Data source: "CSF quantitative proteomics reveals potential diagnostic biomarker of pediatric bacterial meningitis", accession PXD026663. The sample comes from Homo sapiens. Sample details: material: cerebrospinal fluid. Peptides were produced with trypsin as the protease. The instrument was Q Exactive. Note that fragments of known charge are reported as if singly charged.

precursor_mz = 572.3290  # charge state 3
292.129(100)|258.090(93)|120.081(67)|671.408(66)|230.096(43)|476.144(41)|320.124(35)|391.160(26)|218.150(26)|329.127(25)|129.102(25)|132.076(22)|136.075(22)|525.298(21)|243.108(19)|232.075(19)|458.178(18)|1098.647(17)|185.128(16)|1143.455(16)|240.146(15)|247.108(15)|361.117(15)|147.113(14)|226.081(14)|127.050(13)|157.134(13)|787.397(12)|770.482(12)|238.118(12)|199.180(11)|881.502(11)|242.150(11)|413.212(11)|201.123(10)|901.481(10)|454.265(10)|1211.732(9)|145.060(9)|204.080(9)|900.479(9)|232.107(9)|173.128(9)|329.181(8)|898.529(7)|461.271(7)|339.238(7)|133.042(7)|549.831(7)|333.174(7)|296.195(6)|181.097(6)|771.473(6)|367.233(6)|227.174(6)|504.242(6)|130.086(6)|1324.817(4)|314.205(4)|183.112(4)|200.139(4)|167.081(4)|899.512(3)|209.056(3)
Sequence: (+57.02)-DFALLSLQVPLKDAK (prob. 50%) / D(+57.02)FALLSLQVPLKDAK (prob. 20%)
Same sequence; the site is what is uncertain.
Observed mass: 1713.965 Da
Ion assignments for the first candidate:
120.081 immonium F
129.102 y1-H2O
130.086 y1-NH3
145.060 a1
147.113 y1
157.134 internal AL-CO
185.128 internal AL
199.180 internal LL-CO
200.139 y2-H2O
201.123 y2-NH3
218.150 y2
227.174 internal LL
242.150 internal LQ
292.129 a2
296.195 internal LLS-H2O
314.205 internal LLS
320.124 b2
329.181 internal SLQ
333.174 y3
339.238 internal PLK
391.160 b3
454.265 internal PLKD
461.271 y4
504.242 b4
549.831 y10++
671.408 y6
770.482 y7
881.502 y8-NH3
898.529 y8
1098.647 y10
1211.732 y11
1324.817 y12